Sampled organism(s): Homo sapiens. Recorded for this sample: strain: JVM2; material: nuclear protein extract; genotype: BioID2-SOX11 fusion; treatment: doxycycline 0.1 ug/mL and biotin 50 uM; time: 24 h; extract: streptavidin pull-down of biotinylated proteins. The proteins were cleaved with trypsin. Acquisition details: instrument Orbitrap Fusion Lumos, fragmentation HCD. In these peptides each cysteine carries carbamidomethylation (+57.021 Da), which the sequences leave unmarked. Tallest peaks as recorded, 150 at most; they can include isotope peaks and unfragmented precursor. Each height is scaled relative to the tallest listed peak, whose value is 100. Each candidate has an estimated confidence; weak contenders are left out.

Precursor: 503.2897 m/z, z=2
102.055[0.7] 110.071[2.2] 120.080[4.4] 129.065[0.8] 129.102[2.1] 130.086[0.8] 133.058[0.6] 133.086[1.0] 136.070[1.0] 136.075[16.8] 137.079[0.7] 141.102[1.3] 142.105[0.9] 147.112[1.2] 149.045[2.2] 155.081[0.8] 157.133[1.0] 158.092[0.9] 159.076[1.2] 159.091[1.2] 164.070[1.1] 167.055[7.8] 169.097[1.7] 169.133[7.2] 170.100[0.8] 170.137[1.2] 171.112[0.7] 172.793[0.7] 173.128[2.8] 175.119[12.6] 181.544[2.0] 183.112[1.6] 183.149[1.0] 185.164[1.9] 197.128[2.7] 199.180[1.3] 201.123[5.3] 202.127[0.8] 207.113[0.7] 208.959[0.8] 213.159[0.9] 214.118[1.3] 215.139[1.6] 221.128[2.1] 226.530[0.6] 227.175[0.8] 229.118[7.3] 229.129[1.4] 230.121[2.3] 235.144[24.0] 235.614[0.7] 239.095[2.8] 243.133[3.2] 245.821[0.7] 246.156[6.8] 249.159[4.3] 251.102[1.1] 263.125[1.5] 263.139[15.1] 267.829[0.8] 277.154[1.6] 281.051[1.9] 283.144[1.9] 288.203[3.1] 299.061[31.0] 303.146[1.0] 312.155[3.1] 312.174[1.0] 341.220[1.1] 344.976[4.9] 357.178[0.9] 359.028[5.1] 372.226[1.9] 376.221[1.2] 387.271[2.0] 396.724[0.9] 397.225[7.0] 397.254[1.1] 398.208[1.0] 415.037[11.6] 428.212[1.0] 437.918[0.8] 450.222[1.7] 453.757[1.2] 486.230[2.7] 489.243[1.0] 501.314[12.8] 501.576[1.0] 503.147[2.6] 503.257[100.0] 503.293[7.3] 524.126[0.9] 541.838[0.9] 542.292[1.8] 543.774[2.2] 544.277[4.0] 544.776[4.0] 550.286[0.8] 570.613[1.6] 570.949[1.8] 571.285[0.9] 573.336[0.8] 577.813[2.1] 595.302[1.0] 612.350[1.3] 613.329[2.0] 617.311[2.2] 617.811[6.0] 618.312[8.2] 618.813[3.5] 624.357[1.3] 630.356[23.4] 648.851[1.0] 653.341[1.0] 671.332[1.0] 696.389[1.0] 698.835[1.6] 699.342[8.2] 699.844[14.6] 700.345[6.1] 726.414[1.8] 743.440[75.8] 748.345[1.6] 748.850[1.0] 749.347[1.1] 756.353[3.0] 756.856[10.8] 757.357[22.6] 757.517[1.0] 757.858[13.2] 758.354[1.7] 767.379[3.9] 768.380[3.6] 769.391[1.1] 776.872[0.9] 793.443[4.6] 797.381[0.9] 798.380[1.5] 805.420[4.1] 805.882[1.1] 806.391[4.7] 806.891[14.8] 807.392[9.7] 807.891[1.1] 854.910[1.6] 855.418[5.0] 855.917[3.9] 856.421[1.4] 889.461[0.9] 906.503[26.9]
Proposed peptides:
- VYVQDILR (75%)
Observed mass: 1004.565 Da
Peak labels: immonium Y (136.075), immonium Y isotope (137.079), y(1)-NH3 (158.092), y(1) (175.119), a(2) (235.144), b(2) (263.139), y(2) (288.203), QDI internal (357.178), y(6) 2+ (372.226), y(7) 2+ (453.757), p 2+ (503.293), y(6)-NH3 (726.414), y(6) (743.440), y(7) (906.503)